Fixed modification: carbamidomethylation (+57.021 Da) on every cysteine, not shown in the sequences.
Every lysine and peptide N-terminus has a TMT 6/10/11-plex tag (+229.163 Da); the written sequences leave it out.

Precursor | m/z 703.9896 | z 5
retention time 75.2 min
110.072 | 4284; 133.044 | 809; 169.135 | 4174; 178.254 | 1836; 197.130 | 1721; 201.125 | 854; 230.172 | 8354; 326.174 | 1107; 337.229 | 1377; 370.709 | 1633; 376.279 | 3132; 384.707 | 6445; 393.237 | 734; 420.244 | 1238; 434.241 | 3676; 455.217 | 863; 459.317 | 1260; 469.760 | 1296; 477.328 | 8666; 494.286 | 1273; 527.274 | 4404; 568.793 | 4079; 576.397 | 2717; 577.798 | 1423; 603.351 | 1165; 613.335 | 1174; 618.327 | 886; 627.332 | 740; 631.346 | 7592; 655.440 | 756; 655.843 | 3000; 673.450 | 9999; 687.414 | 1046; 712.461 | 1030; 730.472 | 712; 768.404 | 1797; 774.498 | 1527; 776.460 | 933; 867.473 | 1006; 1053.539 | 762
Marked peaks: 376.279 is y1, 477.328 is y2, 576.397 is y3, 673.450 is y4, 337.229 is y4(2+), 774.498 is y5, 393.237 is b1, 494.286 is b2, 631.346 is b3, 768.404 is b4, 384.707 is b4(2+), 867.473 is b5, 434.241 is b5(2+), 469.760 is b6(2+), 1053.539 is b7, 527.274 is b7(2+), 577.798 is b8(2+), 627.332 is b9(2+), 655.843 is b10(2+), 459.317 is y2-18, 655.440 is y4-18, 613.335 is b3-18, 568.793 is b8-18(2+), 618.327 is b9-18(2+), 603.351 is a3, 169.135 is PV-28 internal, 197.130 is PV internal, 201.125 is TV internal, 326.174 is PVE internal, 455.217 is PVEE internal, 110.072 is imm. H, 133.044 is imm. C(cam), 230.172 is whole tag
Peptide: YTHHVADTVGLM[Oxidation]TKPVEECVTPVTK
Reliability: medium, 80%
Close rivals: YTHHVADTVGLMTKP[Oxidation]VEECVTPVTK (very low, 20%)
The peaks do not settle the modification site.
Protein: 3-chloro-4-hydroxyphenylacetate reductive dehalogenase (cprA, P81594)
Residues: 185-209
Taxon: Desulfitobacterium hafniense
Measured neutral mass: 3514.912 Da

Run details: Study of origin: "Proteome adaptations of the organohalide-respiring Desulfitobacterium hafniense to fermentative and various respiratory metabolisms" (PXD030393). The sample is from Desulfitobacterium hafniense DCB-2. Conditions of this sample: strain: DCB-2; material: cells; extract: OFF-Gel peptide fraction; fraction: 07. Enzymatic digestion was performed using trypsin. The instrument in this experiment was Orbitrap Fusion Lumos; ions were fragmented by HCD.